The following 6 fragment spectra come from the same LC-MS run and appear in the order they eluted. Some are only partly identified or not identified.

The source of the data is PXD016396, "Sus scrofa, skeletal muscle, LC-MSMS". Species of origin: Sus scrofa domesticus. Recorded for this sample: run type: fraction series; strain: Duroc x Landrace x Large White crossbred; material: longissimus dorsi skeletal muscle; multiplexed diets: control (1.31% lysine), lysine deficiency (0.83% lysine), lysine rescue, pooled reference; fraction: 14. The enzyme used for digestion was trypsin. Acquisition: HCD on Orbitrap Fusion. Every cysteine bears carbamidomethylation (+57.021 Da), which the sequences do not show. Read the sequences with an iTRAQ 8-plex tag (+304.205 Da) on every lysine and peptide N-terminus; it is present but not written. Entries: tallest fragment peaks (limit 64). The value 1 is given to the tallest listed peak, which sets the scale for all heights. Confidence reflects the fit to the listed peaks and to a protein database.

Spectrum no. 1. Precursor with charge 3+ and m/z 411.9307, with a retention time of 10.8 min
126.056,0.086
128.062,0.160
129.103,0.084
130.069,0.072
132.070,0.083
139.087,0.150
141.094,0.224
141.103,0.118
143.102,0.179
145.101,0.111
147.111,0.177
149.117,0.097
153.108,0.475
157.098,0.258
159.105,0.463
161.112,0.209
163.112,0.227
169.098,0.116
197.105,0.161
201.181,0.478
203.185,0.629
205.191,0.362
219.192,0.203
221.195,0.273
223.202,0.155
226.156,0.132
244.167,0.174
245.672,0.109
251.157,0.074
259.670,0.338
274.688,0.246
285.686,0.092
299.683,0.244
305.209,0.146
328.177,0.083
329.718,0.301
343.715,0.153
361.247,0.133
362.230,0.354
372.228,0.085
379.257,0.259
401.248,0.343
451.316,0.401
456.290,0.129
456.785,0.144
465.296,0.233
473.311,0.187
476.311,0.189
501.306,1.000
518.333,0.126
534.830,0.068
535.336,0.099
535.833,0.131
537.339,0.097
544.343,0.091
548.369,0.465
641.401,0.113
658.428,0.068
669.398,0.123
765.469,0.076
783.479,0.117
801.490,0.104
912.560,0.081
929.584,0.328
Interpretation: AGVGPPK, toss-up / AAAAPPK, long shot
The fragments do not clearly separate these candidates.
Labelled peaks for the leading candidate: 274.688: y2^2 | 451.316: y1 | 548.369: y2 | 765.469: b6-H2O | 783.479: b6

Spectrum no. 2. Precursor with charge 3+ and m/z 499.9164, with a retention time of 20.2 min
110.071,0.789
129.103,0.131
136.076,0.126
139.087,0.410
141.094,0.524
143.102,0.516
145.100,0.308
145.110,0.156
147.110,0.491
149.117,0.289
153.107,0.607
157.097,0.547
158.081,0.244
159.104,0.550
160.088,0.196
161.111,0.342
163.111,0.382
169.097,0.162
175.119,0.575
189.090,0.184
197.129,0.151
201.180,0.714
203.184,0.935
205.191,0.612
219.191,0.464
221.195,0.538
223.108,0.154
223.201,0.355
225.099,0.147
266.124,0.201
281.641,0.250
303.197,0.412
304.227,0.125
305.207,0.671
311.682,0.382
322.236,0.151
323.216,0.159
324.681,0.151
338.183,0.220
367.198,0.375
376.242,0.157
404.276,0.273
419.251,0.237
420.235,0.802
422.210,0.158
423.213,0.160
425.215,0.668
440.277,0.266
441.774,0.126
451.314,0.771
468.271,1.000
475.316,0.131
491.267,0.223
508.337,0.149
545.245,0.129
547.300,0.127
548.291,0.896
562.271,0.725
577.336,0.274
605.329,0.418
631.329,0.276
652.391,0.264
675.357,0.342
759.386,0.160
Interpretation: DAGM(+15.99)QLHSYR, near certain
Precursor mass error: -5.0 ppm
Labelled peaks: 110.071: imm(H) | 136.076: imm(Y) | 175.119: y1 | 281.641: y4^2 | 338.183: y2 | 420.235: b1 | 425.215: y3 | 491.267: b2 | 545.245: y4-NH3 | 548.291: b3 | 562.271: y4 | 675.357: y5

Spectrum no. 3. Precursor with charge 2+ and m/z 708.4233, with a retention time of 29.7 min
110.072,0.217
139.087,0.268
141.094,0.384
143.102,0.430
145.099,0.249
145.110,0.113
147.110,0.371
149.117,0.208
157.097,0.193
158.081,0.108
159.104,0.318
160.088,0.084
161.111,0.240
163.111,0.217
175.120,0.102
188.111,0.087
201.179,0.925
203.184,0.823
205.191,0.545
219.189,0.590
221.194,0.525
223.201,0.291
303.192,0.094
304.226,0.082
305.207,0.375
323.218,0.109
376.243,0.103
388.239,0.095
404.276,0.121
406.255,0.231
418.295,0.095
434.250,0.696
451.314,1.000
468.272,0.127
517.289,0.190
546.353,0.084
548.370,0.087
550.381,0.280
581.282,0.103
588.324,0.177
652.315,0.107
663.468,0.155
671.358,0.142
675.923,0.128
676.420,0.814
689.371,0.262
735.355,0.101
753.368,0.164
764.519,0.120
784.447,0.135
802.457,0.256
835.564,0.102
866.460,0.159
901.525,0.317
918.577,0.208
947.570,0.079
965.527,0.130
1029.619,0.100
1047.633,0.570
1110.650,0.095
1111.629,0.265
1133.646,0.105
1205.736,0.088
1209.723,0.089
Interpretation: EM(+15.99)ATLVK, near certain
Precursor mass error: +0.4 ppm
Labelled peaks: 406.255: a1 | 434.250: b1 | 451.314: y1 | 517.289: b2-CH4SO | 550.381: y2 | 581.282: b2 | 588.324: b3-CH4SO | 652.315: b3 | 663.468: y3 | 676.420: precursor-CH4SO^2 | 689.371: b4-CH4SO | 735.355: b4-H2O | 753.368: b4 | 764.519: y4 | 802.457: b5-CH4SO | 835.564: y5 | 866.460: b5 | 901.525: b6-CH4SO | 965.527: b6

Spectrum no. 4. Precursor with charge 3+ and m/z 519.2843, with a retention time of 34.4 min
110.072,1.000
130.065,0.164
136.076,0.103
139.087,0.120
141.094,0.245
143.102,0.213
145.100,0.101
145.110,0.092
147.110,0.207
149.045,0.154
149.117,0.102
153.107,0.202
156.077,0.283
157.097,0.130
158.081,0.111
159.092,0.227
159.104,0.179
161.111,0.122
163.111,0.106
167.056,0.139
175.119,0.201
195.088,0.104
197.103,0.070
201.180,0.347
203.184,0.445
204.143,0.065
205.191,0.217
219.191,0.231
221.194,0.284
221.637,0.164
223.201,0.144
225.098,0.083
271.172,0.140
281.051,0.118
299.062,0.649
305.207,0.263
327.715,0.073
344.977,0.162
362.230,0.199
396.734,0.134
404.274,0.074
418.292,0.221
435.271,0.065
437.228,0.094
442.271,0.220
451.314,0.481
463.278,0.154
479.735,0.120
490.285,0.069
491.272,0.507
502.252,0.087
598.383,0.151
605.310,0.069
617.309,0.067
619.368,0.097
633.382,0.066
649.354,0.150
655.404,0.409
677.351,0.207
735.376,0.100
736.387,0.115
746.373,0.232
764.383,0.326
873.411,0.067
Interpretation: GEWSHGFK, near certain
Precursor mass error: -6.0 ppm
Labelled peaks: 110.072: imm(H) | 159.092: imm(W) | 362.230: b1 | 396.734: y4^2 | 451.314: y1 | 463.278: a2 | 479.735: b6^2 | 491.272: b2 | 598.383: y2 | 649.354: a3 | 655.404: y3 | 677.351: b3 | 736.387: a4 | 746.373: b4-H2O | 764.383: b4

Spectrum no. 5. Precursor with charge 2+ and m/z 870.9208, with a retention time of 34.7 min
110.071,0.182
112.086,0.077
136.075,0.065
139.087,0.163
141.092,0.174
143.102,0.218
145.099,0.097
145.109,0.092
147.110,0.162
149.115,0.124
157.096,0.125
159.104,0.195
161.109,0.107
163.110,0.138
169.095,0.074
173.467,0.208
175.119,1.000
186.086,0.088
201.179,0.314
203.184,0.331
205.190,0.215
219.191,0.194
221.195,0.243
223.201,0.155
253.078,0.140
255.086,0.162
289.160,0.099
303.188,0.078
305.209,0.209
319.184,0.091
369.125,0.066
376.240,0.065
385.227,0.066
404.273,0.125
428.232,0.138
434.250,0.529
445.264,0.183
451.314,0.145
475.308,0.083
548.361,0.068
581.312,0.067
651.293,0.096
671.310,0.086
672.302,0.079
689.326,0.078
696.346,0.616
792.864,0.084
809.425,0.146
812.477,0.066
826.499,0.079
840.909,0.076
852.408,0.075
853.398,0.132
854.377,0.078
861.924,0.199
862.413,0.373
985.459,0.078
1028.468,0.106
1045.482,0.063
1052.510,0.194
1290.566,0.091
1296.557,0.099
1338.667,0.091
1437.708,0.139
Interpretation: EFDIAGDEDNRR, near certain
Precursor mass error: -6.4 ppm
Labelled peaks: 112.086: imm(R-NH3) | 175.119: y1 | 305.209: cleaved tag | 428.232: y3-NH3 | 434.250: b1 | 445.264: y3 | 581.312: b2 | 671.310: y5-H2O | 672.302: y5-NH3 | 689.326: y5 | 696.346: b3 | 809.425: b4 | 861.924: precursor-H2O^2 | 862.413: precursor-NH3^2 | 1028.468: y9-NH3 | 1045.482: y9 | 1052.510: b7 | 1290.566: y11-NH3 | 1296.557: b9

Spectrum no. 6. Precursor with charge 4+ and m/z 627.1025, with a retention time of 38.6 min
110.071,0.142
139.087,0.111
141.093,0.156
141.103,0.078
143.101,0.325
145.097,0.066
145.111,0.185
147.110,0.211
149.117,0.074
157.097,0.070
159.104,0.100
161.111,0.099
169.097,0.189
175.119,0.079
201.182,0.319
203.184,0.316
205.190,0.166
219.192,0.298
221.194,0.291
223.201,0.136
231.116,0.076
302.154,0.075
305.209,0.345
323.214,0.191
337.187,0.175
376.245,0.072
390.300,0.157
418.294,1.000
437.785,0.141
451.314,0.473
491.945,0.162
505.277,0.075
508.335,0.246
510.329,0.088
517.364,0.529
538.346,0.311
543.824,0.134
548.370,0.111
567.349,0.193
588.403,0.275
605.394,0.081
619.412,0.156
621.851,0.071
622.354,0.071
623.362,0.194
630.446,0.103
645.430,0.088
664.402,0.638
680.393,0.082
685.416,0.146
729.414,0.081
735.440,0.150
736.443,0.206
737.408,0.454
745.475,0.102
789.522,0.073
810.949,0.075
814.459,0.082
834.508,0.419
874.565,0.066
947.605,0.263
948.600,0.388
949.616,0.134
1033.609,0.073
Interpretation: KHPDSSVNFAEFSK, near certain
Precursor mass error: +0.7 ppm
Labelled peaks: 110.071: imm(H) | 305.209: cleaved tag | 437.785: b2^2 | 451.314: y1 | 491.945: b8^3 | 538.346: y2 | 543.824: b4^2 | 621.851: b6-H2O^2 | 622.354: b6-NH3^2 | 680.393: b7^2 | 685.416: y3 | 737.408: b8^2 | 810.949: b9^2 | 814.459: y4 | 874.565: b2